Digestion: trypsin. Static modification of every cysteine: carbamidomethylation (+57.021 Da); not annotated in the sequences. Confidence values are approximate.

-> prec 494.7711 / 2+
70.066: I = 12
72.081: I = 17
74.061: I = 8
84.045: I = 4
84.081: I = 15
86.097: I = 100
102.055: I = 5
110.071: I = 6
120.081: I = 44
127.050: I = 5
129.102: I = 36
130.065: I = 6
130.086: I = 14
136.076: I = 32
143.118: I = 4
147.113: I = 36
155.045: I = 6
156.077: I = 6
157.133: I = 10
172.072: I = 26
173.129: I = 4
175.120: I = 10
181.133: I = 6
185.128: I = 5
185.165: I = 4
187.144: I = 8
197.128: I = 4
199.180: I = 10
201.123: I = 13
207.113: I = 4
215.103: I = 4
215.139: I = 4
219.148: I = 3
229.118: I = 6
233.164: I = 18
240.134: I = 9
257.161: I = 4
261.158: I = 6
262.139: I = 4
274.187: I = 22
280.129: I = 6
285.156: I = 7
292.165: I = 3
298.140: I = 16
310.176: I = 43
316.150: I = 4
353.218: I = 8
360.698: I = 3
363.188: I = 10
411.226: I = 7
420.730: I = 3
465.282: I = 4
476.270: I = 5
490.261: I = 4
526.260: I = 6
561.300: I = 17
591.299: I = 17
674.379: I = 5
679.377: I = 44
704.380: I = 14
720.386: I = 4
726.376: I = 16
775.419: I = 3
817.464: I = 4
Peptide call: GNLLDITDK (prob. 99%)
Monoisotopic mass: 987.5237 Da
Error: +4.0 ppm
Intensity explained: 39%
Backbone bonds with an ion: 7 of 8
Measured neutral mass: 987.528 Da
Residues whose order the peaks leave open: G1-N2
Peaks accounted for:
70.066: I = 12 [?]
72.081: I = 17 [?]
74.061: I = 8 [imm T]
84.045: I = 4 [?]
84.081: I = 15 [imm K-NH3]
86.097: I = 100 [imm L/I]
102.055: I = 5 [?]
110.071: I = 6 [?]
120.081: I = 44 [?]
127.050: I = 5 [?]
129.102: I = 36 [y1-H2O+]
130.065: I = 6 [?]
130.086: I = 14 [y1-NH3+]
136.076: I = 32 [?]
143.118: I = 4 [?]
147.113: I = 36 [y1+]
155.045: I = 6 [b2-NH3+]
156.077: I = 6 [?]
157.133: I = 10 [?]
172.072: I = 26 [b2+]
173.129: I = 4 [?]
175.120: I = 10 [?]
181.133: I = 6 [?]
185.128: I = 5 [?]
185.165: I = 4 [?]
187.144: I = 8 [?]
197.128: I = 4 [?]
199.180: I = 10 [?]
201.123: I = 13 [?]
207.113: I = 4 [?]
215.103: I = 4 [?]
215.139: I = 4 [?]
219.148: I = 3 [?]
229.118: I = 6 [?]
233.164: I = 18 [?]
240.134: I = 9 [?]
257.161: I = 4 [a3+]
261.158: I = 6 [?]
262.139: I = 4 [y2+]
274.187: I = 22 [?]
280.129: I = 6 [?]
285.156: I = 7 [b3+]
292.165: I = 3 [?]
298.140: I = 16 [?]
310.176: I = 43 [?]
316.150: I = 4 [?]
353.218: I = 8 [?]
360.698: I = 3 [?]
363.188: I = 10 [y3+]
411.226: I = 7 [?]
420.730: I = 3 [?]
465.282: I = 4 [?]
476.270: I = 5 [y4+]
490.261: I = 4 [?]
526.260: I = 6 [?]
561.300: I = 17 [?]
591.299: I = 17 [y5+]
674.379: I = 5 [?]
679.377: I = 44 [?]
704.380: I = 14 [y6+]
720.386: I = 4 [?]
726.376: I = 16 [?]
775.419: I = 3 [?]
817.464: I = 4 [y7+]